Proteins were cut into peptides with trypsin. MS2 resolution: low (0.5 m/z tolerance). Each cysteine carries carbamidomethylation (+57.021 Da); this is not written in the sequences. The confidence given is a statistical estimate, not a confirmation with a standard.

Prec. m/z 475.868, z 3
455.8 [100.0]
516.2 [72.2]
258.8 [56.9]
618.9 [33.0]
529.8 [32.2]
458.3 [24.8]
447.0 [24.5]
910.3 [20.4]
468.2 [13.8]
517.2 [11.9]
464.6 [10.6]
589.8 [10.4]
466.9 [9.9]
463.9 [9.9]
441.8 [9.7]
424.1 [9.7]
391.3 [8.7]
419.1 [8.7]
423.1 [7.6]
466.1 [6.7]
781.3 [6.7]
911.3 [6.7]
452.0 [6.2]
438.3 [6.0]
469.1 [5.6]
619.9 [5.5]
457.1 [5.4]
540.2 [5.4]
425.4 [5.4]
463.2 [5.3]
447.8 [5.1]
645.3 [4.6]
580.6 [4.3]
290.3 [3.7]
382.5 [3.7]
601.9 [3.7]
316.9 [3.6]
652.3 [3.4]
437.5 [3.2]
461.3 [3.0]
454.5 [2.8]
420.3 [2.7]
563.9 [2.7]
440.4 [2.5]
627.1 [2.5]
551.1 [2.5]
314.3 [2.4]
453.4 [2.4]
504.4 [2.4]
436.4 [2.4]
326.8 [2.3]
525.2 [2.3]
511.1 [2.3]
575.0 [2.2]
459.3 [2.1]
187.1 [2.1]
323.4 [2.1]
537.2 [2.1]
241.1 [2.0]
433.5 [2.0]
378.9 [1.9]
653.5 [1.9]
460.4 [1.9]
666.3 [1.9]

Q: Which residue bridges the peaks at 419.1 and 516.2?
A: Between the peaks lies a gap of 97.1, matching proline (P), for which the residue mass is 97.1.

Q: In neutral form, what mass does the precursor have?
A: It is 1424.582 Da, since (m/z − 1.00728) × 3 gives that value.

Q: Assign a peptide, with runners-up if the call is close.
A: NVHGEDEEPEDR - 0.99

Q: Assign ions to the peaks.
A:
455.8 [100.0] [b8^2]
516.2 [72.2] [y4]
258.8 [56.9] [y4^2]
618.9 [33.0] [?]
529.8 [32.2] [?]
458.3 [24.8] [?]
447.0 [24.5] [b8-H2O^2 or b8-NH3^2]
910.3 [20.4] [b8]
468.2 [13.8] [?]
517.2 [11.9] [y4 M+1]
464.6 [10.6] [?]
589.8 [10.4] [?]
466.9 [9.9] [?]
463.9 [9.9] [?]
441.8 [9.7] [?]
424.1 [9.7] [?]
391.3 [8.7] [b7^2]
419.1 [8.7] [y3]
423.1 [7.6] [?]
466.1 [6.7] [?]
781.3 [6.7] [b7]
911.3 [6.7] [b8 M+1]
452.0 [6.2] [?]
438.3 [6.0] [?]
469.1 [5.6] [?]
619.9 [5.5] [?]
457.1 [5.4] [?]
540.2 [5.4] [?]
425.4 [5.4] [?]
463.2 [5.3] [?]
447.8 [5.1] [?]
645.3 [4.6] [y5]
580.6 [4.3] [?]
290.3 [3.7] [?]
382.5 [3.7] [?]
601.9 [3.7] [?]
316.9 [3.6] [?]
652.3 [3.4] [b6]
437.5 [3.2] [?]
461.3 [3.0] [?]
454.5 [2.8] [?]
420.3 [2.7] [?]
563.9 [2.7] [?]
440.4 [2.5] [?]
627.1 [2.5] [?]
551.1 [2.5] [?]
314.3 [2.4] [?]
453.4 [2.4] [?]
504.4 [2.4] [?]
436.4 [2.4] [?]
326.8 [2.3] [?]
525.2 [2.3] [?]
511.1 [2.3] [?]
575.0 [2.2] [?]
459.3 [2.1] [?]
187.1 [2.1] [?]
323.4 [2.1] [?]
537.2 [2.1] [b5]
241.1 [2.0] [?]
433.5 [2.0] [?]
378.9 [1.9] [?]
653.5 [1.9] [?]
460.4 [1.9] [?]
666.3 [1.9] [?]

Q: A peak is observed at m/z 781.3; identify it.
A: m/z 781.3 corresponds to b7, i.e. the first 7 residues (NVHGEDE), charge 1+.

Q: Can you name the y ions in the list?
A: y3, y4 and y5.

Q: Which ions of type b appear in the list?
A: b5, b6, b7 and b8.

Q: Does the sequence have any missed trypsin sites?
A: No site was missed.